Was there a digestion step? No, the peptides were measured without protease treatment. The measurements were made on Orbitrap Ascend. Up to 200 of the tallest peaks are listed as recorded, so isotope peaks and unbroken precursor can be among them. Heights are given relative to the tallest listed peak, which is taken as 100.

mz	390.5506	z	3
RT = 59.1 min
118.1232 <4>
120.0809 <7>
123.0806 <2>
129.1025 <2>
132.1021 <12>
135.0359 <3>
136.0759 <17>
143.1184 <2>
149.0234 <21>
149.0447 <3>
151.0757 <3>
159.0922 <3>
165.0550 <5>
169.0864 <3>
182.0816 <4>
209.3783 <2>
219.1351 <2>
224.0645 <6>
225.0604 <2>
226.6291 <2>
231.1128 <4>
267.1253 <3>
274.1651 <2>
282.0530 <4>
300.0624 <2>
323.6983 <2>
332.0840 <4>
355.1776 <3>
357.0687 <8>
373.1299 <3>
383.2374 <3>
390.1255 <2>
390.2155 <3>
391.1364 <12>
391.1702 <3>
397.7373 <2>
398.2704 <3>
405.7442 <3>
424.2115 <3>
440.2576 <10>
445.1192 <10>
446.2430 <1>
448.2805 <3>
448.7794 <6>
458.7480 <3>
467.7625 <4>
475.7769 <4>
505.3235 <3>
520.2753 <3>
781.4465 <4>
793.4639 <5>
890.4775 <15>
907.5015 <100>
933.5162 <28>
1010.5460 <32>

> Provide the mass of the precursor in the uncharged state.
The neutral mass is 1168.630 Da, from (m/z − 1.00728) × 3.

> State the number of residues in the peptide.
Residue count: 9.

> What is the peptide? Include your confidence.
1. RPRHVFNML: very strong, 99%

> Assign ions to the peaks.
immonium F at 120.0809 | y1+ at 132.1021 | b4++ at 274.1651 | b5++ at 323.6983 | y7++ at 458.7480 | b6+ at 793.4639 | b7-NH3+ at 890.4775 | b7+ at 907.5015

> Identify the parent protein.
Amyloid-beta precursor protein (APP, P05067), residues 486 to 494.

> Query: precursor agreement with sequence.
Referenced to the computed m/z of 390.5502, the error is +1.0 ppm.